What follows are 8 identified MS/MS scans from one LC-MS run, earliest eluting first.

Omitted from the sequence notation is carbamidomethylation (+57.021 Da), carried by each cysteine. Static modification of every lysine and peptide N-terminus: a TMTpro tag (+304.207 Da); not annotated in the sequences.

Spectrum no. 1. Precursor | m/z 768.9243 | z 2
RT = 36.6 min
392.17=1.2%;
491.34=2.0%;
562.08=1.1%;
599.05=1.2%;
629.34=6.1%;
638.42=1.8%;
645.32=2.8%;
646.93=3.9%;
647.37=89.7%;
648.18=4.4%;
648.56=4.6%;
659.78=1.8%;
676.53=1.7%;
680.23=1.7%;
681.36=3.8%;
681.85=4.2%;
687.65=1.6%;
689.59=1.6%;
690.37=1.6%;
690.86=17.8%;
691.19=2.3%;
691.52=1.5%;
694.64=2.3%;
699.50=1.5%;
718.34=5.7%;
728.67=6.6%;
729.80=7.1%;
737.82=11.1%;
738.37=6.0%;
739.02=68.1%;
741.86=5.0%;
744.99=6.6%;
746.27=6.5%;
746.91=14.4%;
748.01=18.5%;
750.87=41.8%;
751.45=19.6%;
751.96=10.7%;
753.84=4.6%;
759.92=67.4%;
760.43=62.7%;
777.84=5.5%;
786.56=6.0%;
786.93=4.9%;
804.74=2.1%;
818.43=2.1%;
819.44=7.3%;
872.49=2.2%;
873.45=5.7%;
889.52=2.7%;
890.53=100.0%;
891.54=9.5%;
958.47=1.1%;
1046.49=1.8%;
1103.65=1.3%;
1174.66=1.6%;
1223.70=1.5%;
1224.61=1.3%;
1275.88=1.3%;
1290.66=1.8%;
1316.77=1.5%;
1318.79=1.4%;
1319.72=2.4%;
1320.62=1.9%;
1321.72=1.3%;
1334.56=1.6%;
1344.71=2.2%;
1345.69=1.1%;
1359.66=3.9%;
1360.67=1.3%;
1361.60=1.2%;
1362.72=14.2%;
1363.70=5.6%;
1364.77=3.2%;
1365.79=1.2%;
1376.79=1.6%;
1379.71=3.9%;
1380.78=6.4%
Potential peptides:
  SGIRGDGVGATSR: very strong, 99%
PTMs: only the fixed ones
Theoretical neutral mass: 1535.8341 Da
Stretches of unproven order: S1-R4, G5-D6, G7-G9, A10-S12
Fragment annotation: {"b6": 890.53, "y7": 647.37, "parent-H2O++": 759.92, "b12": 1362.72, "b6 isotope": 891.54, "y9": 819.44, "y7-H2O": 629.34, "b4": 718.34, "b6-NH3": 873.45, "b12 isotope": 1363.70, "y7 isotope": 648.18, "b6-H2O": 872.49, "b12-H2O": 1344.71, "b9": 1103.65}

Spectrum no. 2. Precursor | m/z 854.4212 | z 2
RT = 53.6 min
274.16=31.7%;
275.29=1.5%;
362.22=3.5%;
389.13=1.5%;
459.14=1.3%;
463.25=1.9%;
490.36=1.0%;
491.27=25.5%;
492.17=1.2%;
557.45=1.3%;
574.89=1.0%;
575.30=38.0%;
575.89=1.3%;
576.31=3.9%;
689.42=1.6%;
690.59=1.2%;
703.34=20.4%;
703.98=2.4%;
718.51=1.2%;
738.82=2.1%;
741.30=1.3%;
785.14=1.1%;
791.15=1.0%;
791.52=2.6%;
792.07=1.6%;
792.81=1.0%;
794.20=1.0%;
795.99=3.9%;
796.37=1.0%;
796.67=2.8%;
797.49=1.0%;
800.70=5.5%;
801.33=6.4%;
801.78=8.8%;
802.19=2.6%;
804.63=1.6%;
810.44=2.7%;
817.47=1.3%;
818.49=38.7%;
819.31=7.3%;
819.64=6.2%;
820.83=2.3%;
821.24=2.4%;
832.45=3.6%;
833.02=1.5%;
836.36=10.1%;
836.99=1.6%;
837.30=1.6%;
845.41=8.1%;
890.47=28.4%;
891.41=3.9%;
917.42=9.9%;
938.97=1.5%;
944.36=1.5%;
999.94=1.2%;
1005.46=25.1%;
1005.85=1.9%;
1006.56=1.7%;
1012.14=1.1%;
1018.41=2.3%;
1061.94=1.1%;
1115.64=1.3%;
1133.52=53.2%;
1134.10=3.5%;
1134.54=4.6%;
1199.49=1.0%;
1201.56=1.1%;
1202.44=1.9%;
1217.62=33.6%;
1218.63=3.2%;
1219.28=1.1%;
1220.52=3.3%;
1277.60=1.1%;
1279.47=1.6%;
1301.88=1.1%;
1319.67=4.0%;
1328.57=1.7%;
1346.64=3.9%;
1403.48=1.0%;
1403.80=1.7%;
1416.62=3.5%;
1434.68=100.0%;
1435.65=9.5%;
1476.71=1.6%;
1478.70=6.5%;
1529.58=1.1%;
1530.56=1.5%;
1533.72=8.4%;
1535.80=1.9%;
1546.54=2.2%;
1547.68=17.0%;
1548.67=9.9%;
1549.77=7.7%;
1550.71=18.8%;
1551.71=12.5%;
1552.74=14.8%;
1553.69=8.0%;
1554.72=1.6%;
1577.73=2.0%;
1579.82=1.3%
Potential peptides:
  GEPDDVTDSVDVR: very strong, 99%
PTMs: only the fixed ones
Theoretical neutral mass: 1706.8284 Da
Stretches of unproven order: P3-D4
Fragment annotation: {"b11": 1434.68, "b8": 1133.52, "b5": 818.49, "y5": 575.30, "y11": 1217.62, "y2": 274.16, "y8": 890.47, "b2": 491.27, "y9": 1005.46, "b4": 703.34, "b6": 917.42, "b11 isotope": 1435.65, "b12": 1533.72, "parent-H2O++": 845.41, "b5 isotope": 819.31, "b5-NH3": 801.33, "b10": 1319.67, "y8 isotope": 891.41, "y12": 1346.64, "b11-H2O": 1416.62, "b1": 362.22, "b9": 1220.52, "y11 isotope": 1218.63, "y7": 791.52, "b7": 1018.41, "b2 isotope": 492.17}

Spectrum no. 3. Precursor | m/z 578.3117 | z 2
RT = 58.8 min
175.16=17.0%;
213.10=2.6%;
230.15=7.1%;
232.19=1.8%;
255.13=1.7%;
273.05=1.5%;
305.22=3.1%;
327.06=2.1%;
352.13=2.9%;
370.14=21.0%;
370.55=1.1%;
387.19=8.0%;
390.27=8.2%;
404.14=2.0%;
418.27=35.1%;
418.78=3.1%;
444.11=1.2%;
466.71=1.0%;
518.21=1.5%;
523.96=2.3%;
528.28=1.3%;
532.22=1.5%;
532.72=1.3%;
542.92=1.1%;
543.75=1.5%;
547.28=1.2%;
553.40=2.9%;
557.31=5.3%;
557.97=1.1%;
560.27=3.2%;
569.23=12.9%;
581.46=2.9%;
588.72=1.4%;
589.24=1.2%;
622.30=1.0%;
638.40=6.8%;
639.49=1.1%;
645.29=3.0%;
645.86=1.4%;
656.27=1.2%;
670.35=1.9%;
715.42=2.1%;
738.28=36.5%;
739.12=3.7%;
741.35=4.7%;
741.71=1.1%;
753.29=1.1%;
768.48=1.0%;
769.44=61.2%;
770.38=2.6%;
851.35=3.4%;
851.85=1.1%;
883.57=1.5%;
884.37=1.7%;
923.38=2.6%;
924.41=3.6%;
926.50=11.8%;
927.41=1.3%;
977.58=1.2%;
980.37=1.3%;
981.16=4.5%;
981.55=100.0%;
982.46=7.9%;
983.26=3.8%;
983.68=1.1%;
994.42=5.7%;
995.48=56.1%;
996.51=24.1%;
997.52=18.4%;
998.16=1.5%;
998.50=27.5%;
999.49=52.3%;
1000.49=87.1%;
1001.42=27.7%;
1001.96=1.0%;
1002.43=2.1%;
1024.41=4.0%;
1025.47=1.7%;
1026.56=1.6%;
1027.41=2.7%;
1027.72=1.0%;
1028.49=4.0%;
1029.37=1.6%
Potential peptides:
  IYGMPDR: very strong, 98%
PTMs: only the fixed ones
Theoretical neutral mass: 1154.6079 Da
Stretches of unproven order: P5-D6
Fragment annotation: {"b6": 981.55, "b4": 769.44, "y6": 738.28, "b1": 418.27, "y3-NH3 or y6++": 370.14, "y1": 175.16, "parent-H2O++": 569.23, "a1": 390.27, "y3": 387.19, "b6 isotope": 982.46, "b3": 638.40, "y5-H2O": 557.31, "y6 isotope": 739.12, "b2": 581.46, "a2": 553.40, "b4 isotope": 770.38, "b3 isotope": 639.49}

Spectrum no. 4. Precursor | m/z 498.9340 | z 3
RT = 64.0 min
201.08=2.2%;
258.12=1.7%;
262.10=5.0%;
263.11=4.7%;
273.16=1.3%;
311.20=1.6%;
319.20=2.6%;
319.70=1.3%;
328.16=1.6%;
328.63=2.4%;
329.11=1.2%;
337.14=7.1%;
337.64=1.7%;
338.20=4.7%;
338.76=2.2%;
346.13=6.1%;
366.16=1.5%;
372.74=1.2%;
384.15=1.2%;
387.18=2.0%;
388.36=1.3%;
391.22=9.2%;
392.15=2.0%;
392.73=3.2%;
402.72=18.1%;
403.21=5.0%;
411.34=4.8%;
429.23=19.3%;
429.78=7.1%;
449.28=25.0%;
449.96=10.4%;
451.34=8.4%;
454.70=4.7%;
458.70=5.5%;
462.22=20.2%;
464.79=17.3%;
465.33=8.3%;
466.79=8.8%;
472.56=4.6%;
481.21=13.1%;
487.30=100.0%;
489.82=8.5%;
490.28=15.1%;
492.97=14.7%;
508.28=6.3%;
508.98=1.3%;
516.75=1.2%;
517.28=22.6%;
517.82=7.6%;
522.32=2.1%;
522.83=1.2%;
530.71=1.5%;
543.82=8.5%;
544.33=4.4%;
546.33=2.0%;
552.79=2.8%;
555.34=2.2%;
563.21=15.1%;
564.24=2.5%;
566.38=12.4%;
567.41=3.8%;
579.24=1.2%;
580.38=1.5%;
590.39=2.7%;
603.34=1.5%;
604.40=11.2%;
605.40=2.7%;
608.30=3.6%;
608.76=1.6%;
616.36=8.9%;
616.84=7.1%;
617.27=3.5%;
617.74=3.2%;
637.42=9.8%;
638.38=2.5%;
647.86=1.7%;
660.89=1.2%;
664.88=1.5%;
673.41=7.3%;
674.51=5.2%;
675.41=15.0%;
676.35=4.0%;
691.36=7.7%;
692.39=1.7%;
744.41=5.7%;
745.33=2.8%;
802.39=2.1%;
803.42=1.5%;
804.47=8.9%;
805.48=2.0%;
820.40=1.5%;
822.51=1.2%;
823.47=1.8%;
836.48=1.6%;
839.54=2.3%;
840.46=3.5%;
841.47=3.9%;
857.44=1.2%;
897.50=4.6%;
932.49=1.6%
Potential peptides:
  LWAEQTAESR: very strong, 99%
PTMs: only the fixed ones
Theoretical neutral mass: 1493.7799 Da
Stretches of unproven order: L1-W2, S9-R10
Fragment annotation: {"b6++": 517.28, "y4": 462.22, "y5": 563.21, "b3": 675.41, "parent-H2O+++": 492.97, "b2": 604.40, "y3": 391.22, "b4": 804.47, "b5++": 466.79, "b7-H2O++": 543.82, "y6": 691.36, "y2": 262.10, "b3 isotope": 676.35, "b7++": 552.79, "b2 isotope": 605.40, "y5 isotope": 564.24, "y7-H2O": 802.39, "b4 isotope": 805.48, "y3 isotope": 392.15, "y6 isotope": 692.39}

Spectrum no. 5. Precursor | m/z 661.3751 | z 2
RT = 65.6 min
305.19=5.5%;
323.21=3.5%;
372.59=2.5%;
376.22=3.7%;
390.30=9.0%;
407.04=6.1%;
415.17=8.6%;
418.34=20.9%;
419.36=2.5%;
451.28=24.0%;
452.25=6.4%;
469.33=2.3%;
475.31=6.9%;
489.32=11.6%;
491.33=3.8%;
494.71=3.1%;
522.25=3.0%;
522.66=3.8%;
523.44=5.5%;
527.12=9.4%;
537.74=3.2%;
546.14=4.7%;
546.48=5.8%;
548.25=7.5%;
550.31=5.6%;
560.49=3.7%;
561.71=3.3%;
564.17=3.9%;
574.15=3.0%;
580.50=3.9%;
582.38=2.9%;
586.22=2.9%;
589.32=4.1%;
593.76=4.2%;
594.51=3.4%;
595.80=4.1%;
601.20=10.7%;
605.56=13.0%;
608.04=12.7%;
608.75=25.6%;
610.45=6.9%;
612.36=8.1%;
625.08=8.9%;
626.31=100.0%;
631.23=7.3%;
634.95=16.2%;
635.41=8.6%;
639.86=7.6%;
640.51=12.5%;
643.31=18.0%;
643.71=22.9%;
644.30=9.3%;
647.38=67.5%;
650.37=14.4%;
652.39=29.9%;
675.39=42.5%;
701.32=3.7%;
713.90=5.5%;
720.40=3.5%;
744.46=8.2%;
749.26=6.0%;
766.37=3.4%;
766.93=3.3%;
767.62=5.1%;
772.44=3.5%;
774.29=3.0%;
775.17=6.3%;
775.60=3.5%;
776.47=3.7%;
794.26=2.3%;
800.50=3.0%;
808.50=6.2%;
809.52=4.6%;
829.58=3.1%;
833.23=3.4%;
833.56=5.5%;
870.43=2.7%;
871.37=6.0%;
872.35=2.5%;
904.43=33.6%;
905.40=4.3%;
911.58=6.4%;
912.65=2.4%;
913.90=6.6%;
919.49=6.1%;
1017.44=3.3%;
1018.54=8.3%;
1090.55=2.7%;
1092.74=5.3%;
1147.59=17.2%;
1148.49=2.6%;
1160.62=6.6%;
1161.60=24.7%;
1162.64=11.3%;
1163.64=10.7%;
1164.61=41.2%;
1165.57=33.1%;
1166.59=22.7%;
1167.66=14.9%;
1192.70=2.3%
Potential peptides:
  IAGEPFVER: very strong, 99%
PTMs: only the fixed ones
Theoretical neutral mass: 1320.7362 Da
Stretches of unproven order: none
Fragment annotation: {"y5": 647.38, "b4": 675.39, "y8": 904.43, "parent-H2O++": 652.39, "b1": 418.34, "b8": 1147.59, "b2": 489.32, "a1": 390.30, "b7": 1018.54, "a5": 744.46, "b6": 919.49, "b3": 546.48, "y4": 550.31, "y8 isotope": 905.40, "y6": 776.47, "b5": 772.44, "b8 isotope": 1148.49, "b1 isotope": 419.36}

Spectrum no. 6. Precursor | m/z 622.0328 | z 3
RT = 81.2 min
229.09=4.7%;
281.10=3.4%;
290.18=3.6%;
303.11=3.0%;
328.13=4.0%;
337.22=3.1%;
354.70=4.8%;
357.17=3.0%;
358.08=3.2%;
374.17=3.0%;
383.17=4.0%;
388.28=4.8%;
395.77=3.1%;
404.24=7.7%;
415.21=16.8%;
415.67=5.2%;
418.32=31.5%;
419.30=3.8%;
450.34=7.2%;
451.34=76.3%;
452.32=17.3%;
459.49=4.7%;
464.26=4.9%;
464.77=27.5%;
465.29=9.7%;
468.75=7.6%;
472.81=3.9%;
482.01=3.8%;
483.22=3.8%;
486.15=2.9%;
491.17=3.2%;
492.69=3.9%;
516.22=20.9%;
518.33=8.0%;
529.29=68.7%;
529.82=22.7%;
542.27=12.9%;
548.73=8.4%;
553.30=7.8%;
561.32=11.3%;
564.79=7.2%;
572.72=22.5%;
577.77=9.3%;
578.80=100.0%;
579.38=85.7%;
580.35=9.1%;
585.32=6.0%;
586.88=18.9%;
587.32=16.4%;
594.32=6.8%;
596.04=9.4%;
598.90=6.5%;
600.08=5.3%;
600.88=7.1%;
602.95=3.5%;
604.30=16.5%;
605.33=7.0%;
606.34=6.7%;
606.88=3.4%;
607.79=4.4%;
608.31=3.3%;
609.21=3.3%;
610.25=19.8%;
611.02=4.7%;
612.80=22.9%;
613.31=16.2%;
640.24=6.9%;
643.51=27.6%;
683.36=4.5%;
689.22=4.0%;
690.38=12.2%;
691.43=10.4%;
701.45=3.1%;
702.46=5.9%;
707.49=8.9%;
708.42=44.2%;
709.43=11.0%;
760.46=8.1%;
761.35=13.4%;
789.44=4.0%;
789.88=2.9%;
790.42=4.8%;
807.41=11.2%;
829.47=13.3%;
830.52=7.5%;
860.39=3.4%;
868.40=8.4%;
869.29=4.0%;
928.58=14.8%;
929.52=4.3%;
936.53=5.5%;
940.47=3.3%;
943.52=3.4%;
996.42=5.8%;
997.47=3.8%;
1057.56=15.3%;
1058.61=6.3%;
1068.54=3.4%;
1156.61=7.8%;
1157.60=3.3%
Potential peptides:
  IPWQVEVEQK: very strong, 99%
PTMs: only the fixed ones
Theoretical neutral mass: 1863.0751 Da
Stretches of unproven order: P2-W3
Fragment annotation: {"b7++": 578.80, "y2": 579.38, "y1": 451.34, "b6++": 529.29, "y3": 708.42, "b1": 418.32, "b8++": 643.51, "b5++": 464.77, "y1 isotope": 452.32, "b4++": 415.21, "b6": 1057.56, "b5": 928.58, "b4": 829.47, "y3-H2O": 690.38, "y2-H2O": 561.32, "y4": 807.41, "y3 isotope": 709.43, "y2 isotope": 580.35, "b9++": 707.49, "y6++": 518.33, "b7": 1156.61, "y5++": 468.75, "b4 isotope": 830.52, "b6 isotope": 1058.61, "y5": 936.53, "y4-NH3": 790.42, "b5 isotope": 929.52, "y4-H2O": 789.44, "b1 isotope": 419.30, "b7 isotope": 1157.60, "b3": 701.45}

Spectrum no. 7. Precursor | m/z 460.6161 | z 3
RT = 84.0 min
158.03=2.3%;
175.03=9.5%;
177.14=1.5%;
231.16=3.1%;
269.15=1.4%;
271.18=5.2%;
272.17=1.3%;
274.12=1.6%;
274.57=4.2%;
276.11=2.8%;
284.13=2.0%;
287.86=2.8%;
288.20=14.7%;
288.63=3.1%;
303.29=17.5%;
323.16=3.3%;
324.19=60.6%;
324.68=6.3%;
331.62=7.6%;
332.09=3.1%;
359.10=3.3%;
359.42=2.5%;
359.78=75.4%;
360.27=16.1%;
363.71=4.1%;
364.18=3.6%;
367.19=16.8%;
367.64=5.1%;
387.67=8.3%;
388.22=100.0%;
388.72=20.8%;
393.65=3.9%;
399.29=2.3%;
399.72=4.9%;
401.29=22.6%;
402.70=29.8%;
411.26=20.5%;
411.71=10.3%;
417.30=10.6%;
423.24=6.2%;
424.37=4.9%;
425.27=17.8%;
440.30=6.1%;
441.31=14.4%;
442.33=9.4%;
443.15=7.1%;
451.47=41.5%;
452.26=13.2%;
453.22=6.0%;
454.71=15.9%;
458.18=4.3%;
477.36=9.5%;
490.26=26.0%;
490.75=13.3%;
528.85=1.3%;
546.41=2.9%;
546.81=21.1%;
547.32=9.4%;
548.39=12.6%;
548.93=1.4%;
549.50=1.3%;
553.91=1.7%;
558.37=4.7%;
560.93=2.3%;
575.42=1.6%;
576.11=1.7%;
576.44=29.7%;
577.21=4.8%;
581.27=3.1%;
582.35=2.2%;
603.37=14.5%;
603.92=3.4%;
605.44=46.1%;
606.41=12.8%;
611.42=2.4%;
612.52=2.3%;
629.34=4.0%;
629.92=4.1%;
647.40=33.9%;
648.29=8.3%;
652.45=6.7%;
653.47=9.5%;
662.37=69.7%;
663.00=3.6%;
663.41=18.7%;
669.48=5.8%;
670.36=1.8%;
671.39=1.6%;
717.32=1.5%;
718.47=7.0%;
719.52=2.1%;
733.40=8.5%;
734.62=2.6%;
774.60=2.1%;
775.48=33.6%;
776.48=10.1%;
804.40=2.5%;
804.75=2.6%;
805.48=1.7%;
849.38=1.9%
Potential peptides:
  TAVAAGFGLLR: very strong, 99%
PTMs: only the fixed ones
Theoretical neutral mass: 1378.8257 Da
Stretches of unproven order: T1-A2, F7-G8
Fragment annotation: {"b6++": 388.22, "b5++": 359.78, "y6": 662.37, "b4++": 324.19, "y5": 605.44, "b4": 647.40, "b6": 775.48, "y8++": 402.70, "b3": 576.44, "b8++": 490.26, "y3": 401.29, "b9++": 546.81, "y5++": 303.29, "y7++": 367.19, "parent-H2O+++": 454.71, "y2": 288.20, "b10++": 603.37, "y4-NH3": 441.31, "y5 isotope": 606.41, "a3": 548.39, "b6 isotope": 776.48, "y1": 175.03, "b2": 477.36, "y7": 733.40, "b4 isotope": 648.29, "b5": 718.47, "y4-H2O": 440.30, "y2-NH3": 271.18, "b3-H2O": 558.37, "y8": 804.40, "b5 isotope": 719.52}

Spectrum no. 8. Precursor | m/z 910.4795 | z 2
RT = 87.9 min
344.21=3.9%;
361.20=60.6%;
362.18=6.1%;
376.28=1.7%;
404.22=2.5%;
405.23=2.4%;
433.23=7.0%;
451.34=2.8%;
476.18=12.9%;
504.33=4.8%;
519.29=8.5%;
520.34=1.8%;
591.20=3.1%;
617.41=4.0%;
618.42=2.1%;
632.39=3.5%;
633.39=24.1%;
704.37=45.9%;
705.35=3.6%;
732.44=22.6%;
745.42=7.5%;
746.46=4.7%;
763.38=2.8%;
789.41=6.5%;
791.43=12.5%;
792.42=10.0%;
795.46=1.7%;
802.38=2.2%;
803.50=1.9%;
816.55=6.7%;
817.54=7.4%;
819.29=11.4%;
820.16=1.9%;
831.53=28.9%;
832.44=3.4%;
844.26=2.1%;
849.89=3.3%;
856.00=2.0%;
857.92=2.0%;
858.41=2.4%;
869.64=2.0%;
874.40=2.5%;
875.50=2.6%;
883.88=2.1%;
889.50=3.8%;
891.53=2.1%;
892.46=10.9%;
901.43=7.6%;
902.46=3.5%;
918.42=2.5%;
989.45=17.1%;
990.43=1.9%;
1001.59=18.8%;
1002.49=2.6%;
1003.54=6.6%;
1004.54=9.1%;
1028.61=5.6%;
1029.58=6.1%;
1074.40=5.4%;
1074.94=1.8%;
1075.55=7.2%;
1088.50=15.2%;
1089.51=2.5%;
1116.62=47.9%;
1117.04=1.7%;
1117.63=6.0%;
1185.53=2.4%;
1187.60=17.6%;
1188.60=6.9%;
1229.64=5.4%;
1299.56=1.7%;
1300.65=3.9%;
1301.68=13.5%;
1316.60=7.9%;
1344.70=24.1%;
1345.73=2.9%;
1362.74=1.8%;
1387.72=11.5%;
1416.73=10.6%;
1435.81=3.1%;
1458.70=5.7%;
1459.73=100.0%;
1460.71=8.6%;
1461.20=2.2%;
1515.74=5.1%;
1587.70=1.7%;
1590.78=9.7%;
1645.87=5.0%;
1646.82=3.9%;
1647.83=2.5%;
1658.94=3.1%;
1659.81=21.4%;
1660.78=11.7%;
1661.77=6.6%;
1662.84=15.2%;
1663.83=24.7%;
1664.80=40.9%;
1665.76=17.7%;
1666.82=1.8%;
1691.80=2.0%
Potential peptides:
  GAAEVVAVDLDDWR: very strong, 99%
PTMs: only the fixed ones
Theoretical neutral mass: 1818.9437 Da
Stretches of unproven order: none
Fragment annotation: {"b12": 1459.73, "y2": 361.20, "b9": 1116.62, "y5": 704.37, "b6": 831.53, "b4": 633.39, "b11": 1344.70, "b5": 732.44, "b8": 1001.59, "y10": 1187.60, "y8": 989.45, "y9": 1088.50, "y3": 476.18, "y12": 1387.72, "y6": 819.29, "b12 isotope": 1460.71, "y11": 1316.60, "b2": 433.23, "y10 isotope": 1188.60, "y13": 1458.70, "b10": 1229.64, "b13": 1645.87, "b3": 504.33, "y2-NH3": 344.21, "b13 isotope": 1646.82, "y5 isotope": 705.35, "b6 isotope": 832.44, "y4": 591.20, "b11 isotope": 1345.73, "b8 isotope": 1002.49, "y7": 918.42, "y9 isotope": 1089.51, "y6-NH3": 802.38, "y6 isotope": 820.16, "y8 isotope": 990.43}

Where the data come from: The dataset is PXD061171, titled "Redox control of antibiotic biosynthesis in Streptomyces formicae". Sampled organism(s): Streptomyces formicae. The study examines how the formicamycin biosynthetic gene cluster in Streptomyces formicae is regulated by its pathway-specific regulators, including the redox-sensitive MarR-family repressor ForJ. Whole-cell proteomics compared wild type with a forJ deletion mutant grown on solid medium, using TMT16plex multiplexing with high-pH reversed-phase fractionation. Peptides were generated by digestion with trypsin. Which instrument and fragmentation? Orbitrap Eclipse and CID. Low-resolution MS/MS; allow 0.5 m/z on fragment masses.